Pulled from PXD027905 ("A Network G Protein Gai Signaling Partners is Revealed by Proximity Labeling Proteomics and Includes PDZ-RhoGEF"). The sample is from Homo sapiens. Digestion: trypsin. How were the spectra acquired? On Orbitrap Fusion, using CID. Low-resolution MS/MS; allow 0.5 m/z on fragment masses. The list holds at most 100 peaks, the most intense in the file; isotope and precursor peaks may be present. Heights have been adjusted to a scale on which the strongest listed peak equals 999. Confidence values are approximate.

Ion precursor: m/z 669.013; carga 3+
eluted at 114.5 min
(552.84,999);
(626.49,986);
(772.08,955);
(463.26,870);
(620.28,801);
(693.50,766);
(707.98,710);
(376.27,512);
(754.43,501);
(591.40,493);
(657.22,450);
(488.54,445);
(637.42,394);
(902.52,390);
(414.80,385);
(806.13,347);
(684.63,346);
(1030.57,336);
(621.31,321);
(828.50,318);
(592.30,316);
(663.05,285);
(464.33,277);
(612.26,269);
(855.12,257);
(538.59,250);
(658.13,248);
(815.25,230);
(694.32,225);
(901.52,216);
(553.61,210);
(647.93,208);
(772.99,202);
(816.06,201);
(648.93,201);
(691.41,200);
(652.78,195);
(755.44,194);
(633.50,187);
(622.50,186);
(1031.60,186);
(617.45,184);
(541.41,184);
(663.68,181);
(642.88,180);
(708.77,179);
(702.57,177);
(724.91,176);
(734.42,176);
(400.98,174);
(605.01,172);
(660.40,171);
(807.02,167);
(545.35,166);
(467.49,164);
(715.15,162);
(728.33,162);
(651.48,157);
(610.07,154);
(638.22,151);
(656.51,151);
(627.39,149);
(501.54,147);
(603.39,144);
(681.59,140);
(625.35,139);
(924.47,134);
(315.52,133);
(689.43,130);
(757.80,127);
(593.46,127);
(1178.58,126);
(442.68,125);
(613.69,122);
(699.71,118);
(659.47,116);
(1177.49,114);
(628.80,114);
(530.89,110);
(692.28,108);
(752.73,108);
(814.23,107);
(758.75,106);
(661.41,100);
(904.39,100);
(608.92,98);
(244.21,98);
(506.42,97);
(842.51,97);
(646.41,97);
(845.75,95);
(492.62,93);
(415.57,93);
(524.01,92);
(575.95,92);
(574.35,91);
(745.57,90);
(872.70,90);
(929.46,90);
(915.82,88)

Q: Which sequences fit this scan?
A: [TMT6plex]-FQDAHFEFYQSK[TMT6plex], very high

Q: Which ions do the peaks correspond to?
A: y1 = 376.27, b5++ = 414.80, y2 = 463.26, y2 isotope = 464.33, b6++ = 488.54, b7++ = 552.84, y3-NH3 = 574.35, y3 = 591.40, b3 = 620.28, b3 isotope = 621.31, b8++ = 626.49, b4 = 691.41, b4 isotope = 692.28, y9++ = 693.50, b9++ = 707.98, y4 = 754.43, y4 isotope = 755.44, b10++ = 772.08, y11++ or b11++ = 815.25, b5 = 828.50, y5 = 901.52, y6 = 1030.57, y6 isotope = 1031.60

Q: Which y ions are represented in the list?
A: y1, y2, y3, y4, y5, y6 and y9.